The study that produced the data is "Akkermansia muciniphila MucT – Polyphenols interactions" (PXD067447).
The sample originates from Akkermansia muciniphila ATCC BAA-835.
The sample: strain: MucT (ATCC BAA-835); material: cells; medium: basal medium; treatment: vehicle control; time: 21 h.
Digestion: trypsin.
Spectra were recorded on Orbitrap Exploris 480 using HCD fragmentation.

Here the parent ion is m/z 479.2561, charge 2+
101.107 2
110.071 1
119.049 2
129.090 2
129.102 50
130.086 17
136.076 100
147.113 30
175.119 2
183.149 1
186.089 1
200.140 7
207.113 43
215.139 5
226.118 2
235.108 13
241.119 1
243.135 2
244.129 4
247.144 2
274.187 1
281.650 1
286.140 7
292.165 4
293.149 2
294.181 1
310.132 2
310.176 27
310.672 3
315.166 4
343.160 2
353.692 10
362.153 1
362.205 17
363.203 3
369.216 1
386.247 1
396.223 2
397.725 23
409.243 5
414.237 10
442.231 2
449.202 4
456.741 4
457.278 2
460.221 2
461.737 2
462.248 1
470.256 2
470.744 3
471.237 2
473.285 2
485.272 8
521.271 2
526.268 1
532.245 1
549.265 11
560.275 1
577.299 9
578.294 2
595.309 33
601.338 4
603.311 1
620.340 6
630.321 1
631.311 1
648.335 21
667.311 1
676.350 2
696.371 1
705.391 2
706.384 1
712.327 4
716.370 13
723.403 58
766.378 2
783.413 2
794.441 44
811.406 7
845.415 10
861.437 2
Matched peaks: y1 at 147.113; y2 at 310.176; y3 at 409.243; y5 at 595.309; y6 at 723.403; y6 2+ at 362.205; y7 at 794.441; y7 2+ at 397.725; b2 at 235.108; b3 at 363.203; b5 at 549.265; b6 at 648.335; b7 at 811.406; y1-H2O at 129.102; y1-NH3 at 130.086; y2-H2O at 292.165; y2-NH3 at 293.149; y5-H2O at 577.299; y6-H2O at 705.391; y6-NH3 at 706.384; y6-NH3 2+ at 353.692; b4-H2O at 460.221; b5-NH3 at 532.245; b6-H2O at 630.321; b6-NH3 at 631.311; a2 at 207.113; a5 at 521.271; a6 at 620.340; parent-NH3 2+ at 470.744; int AK at 200.140; int KD at 244.129; int DAV at 286.140; int AKD at 315.166; int KDAV at 414.237; int DAVY at 449.202; imm K at 101.107; imm Y at 136.076
Rank 1: YAKDAVYK
Estimated probability: 99%
Competing matches: none
Theoretical neutral mass: 956.4967 Da | Precursor mass error: +1.0 ppm | Share of listed intensity explained: 85% | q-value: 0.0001 | Organism: Akkermansia muciniphila | Order not fixed by the main ion series: D4-A5